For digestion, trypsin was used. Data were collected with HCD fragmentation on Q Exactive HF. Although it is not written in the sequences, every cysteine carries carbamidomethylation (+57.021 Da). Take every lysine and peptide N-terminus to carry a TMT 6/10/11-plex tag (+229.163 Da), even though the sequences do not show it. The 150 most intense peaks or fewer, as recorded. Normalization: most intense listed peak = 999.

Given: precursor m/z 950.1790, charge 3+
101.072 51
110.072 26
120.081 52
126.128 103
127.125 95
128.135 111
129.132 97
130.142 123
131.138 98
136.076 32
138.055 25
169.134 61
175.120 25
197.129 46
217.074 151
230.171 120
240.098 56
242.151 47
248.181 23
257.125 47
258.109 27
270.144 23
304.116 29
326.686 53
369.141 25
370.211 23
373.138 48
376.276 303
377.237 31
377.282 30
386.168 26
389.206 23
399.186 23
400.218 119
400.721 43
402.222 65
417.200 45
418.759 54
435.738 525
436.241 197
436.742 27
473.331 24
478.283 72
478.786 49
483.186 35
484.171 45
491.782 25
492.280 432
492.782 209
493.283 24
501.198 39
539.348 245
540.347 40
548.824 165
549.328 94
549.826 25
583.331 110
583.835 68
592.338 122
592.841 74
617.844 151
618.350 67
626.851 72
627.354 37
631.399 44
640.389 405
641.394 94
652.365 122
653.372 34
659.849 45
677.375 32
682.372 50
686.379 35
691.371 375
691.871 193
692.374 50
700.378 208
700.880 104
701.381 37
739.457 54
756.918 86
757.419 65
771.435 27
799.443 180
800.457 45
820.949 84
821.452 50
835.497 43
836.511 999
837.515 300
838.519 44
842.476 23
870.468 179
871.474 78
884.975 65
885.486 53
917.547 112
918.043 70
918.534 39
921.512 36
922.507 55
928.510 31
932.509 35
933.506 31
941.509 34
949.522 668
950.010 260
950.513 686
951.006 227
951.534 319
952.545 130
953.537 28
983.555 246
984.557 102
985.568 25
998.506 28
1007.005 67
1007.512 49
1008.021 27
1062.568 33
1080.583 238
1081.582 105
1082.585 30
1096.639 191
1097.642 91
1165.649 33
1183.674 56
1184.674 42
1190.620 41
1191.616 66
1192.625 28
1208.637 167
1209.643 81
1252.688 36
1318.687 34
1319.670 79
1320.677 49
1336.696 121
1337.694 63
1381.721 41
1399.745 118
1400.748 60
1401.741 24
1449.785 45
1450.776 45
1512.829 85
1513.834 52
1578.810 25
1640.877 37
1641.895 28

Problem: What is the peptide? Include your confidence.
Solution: GDHLFALLSSEIQQEDPVTYK
Confidence in the match: near certain

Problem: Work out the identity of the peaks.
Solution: 376.276 [y1] | 640.389 [y3] | 739.457 [y4] | 836.511 [y5] | 418.759 [y5^2+] | 1080.583 [y7] | 1208.637 [y8] | 1336.696 [y9] | 1449.785 [y10] | 1578.810 [y11] | 402.222 [b2] | 270.144 [b3^2+] | 652.365 [b4] | 326.686 [b4^2+] | 400.218 [b5^2+] | 870.468 [b6] | 435.738 [b6^2+] | 983.555 [b7] | 492.280 [b7^2+] | 1096.639 [b8] | 548.824 [b8^2+] | 1183.674 [b9] | 592.338 [b9^2+] | 1399.745 [b11] | 700.378 [b11^2+] | 1512.829 [b12] | 756.918 [b12^2+] | 1640.877 [b13] | 820.949 [b13^2+] | 884.975 [b14^2+] | 1007.005 [b16^2+] | 1062.568 [y7-18] | 1190.620 [y8-18] | 1191.616 [y8-17] | 1318.687 [y9-18] | 1319.670 [y9-17] | 659.849 [y9-18^2+] | 1165.649 [b9-18] | 583.331 [b9-18^2+] | 1252.688 [b10-18] | 626.851 [b10-18^2+] | 1381.721 [b11-18] | 691.371 [b11-18^2+] | 998.506 [b16-17^2+] | 842.476 [a6] | 169.134 [internal PV-28] | 197.129 [internal PV] | 240.098 [internal QE-18] | 242.151 [internal IQ] | 257.125 [internal QQ] | 258.109 [internal QE] | 304.116 [internal SSE] | 370.211 [internal IQQ] | 373.138 [internal QED] | 386.168 [internal QQE] | 417.200 [internal LSSE] | 501.198 [internal QQED] | 101.072 [Imm-Q] | 110.072 [Imm-H] | 120.081 [Imm-F] | 136.076 [Imm-Y] | 230.171 [tag ion] | 126.128 [reporter ion] | 127.125 [reporter ion] | 128.135 [reporter ion] | 129.132 [reporter ion] | 130.142 [reporter ion] | 131.138 [reporter ion] | 377.282 [y1 iso1] | 400.721 [b5^2+ iso1] | 436.241 [b6^2+ iso1] | 436.742 [b6^2+ iso2] | 492.782 [b7^2+ iso1] | 493.283 [b7^2+ iso2] | 549.328 [b8^2+ iso1] | 549.826 [b8^2+ iso2] | 583.835 [b9-18^2+ iso1] | 592.841 [b9^2+ iso1] | 627.354 [b10-18^2+ iso1] | 641.394 [y3 iso1] | 653.372 [b4 iso1] | 691.871 [b11-18^2+ iso1] | 692.374 [b11-18^2+ iso2] | 700.880 [b11^2+ iso1] | 701.381 [b11^2+ iso2] | 757.419 [b12^2+ iso1] | 821.452 [b13^2+ iso1] | 837.515 [y5 iso1] | 838.519 [y5 iso2] | 871.474 [b6 iso1] | 984.557 [b7 iso1] | 985.568 [b7 iso2] | 1007.512 [b16^2+ iso1] | 1008.021 [b16^2+ iso2] | 1081.582 [y7 iso1] | 1082.585 [y7 iso2] | 1097.642 [b8 iso1] | 1184.674 [b9 iso1] | 1192.625 [y8-17 iso1] | 1209.643 [y8 iso1] | 1320.677 [y9-17 iso1] | 1337.694 [y9 iso1] | 1400.748 [b11 iso1] | 1401.741 [b11 iso2] | 1450.776 [y10 iso1] | 1513.834 [b12 iso1]

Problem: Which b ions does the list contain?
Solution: b2, b3, b4, b5, b6, b7, b8, b9, b11, b12, b13, b14 and b16.

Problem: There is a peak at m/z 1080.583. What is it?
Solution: m/z 1080.583 is labelled y7, which refers to the last 7 residues (EDPVTYK), charge 1+.

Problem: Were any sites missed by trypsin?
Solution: None.

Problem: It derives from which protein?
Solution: RNA helicase (Mov10, A6K3P8), residues 395 to 415.